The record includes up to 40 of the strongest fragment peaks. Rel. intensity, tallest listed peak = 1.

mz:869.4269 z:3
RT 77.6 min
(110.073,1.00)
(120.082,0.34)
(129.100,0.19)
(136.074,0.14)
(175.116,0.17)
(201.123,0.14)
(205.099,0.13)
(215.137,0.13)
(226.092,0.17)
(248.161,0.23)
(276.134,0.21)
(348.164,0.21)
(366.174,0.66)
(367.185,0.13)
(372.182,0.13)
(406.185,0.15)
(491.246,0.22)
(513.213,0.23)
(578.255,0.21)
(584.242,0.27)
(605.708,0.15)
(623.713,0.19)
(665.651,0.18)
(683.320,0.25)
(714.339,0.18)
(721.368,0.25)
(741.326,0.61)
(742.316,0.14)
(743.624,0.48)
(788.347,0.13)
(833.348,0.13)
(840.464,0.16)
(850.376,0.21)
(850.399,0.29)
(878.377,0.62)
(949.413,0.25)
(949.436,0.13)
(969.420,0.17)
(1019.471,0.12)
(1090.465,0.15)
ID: DIHPDYHAVVFQDAGTGFQFLTK
How sure: 0.90
Alternative assignments: -
Mods: none; Elemental formula: C121H172N30O35; Precursor mass error: -0.5 ppm; Explained intensity: 59%; Backbone bonds with an ion: 7 of 22; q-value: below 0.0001; Protein's organism: Corynebacterium glutamicum
Fragment assignments: 110.07 = H immonium | 366.17 = b3+ | 878.38 = b7+ | 741.33 = b6+ | 120.08 = F immonium | 584.24 = internal-PDYHA | 721.37 = y13-H2O++ | 949.41 = b8+ | 248.16 = y2+ | 491.25 = y9-NH3++ | 578.26 = b5+ | 276.13 = internal-FQ | 348.16 = b3-H2O+ | 850.38 = a7+ | 840.46 = y7+ | 201.12 = a2+ | 136.07 = Y immonium | 215.14 = internal-LT

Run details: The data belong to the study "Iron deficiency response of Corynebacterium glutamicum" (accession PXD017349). In terms of species, the sample is from Corynebacterium glutamicum ATCC 13032. Experimental condition: strain: ATCC 13032; genotype: wild type; material: cells; medium: glucose minimal medium; time: late exponential phase; treatment: regular iron; dose: 36 µM iron. Enzyme used for proteolysis: trypsin. Measurements were performed with TripleTOF 6600 as the instrument.